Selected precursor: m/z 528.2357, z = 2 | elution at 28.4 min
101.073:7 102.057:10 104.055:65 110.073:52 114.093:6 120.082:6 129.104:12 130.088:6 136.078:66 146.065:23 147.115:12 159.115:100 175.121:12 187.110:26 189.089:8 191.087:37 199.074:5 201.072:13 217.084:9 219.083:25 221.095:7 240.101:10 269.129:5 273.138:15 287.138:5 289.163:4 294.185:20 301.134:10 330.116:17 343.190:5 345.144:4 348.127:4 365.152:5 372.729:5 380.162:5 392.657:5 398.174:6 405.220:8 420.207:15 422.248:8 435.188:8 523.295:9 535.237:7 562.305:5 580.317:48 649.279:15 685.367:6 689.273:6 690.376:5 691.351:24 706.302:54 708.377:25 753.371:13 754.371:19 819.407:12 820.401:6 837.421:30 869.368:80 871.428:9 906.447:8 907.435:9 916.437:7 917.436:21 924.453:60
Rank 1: SVYGNDMNR (confidence 90%)
Formula: C42H66N14O16S
Error: +6.3 ppm
Intensity explained: 41%
Cleavages seen: 7 of 8
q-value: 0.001
Species: Leuconostoc gasicomitatum
Order not fixed by the main ion series: S1-V2
Peaks accounted for: 104.055 imm M | 136.078 imm Y | 159.115 a2 | 175.121 y1 | 187.110 b2 | 221.095 internal YG | 289.163 y2 | 345.144 y6-NH3²⁺ | 420.207 y3 | 435.188 y7²⁺ | 535.237 y4 | 649.279 y5 | 689.273 y6-NH3 | 706.302 y6 | 869.368 y7
Further peaks fit a co-eluting peptide: MSEQGTQFK (2+), giving 147.115 y1 | 219.083 b2 | 294.185 y2 | 348.127 b3 | 422.248 y3 | 523.295 y4 | 580.317 y5 | 708.377 y6 | 837.421 y7 | 924.453 y8

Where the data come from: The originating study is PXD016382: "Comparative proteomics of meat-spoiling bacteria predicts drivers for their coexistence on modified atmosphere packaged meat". Experimental condition: material: bacterial cells; medium: meat simulation medium; time: exponential growth phase. Peptides were produced with trypsin as the protease. How were the spectra acquired? On Q Exactive HF-X, using HCD.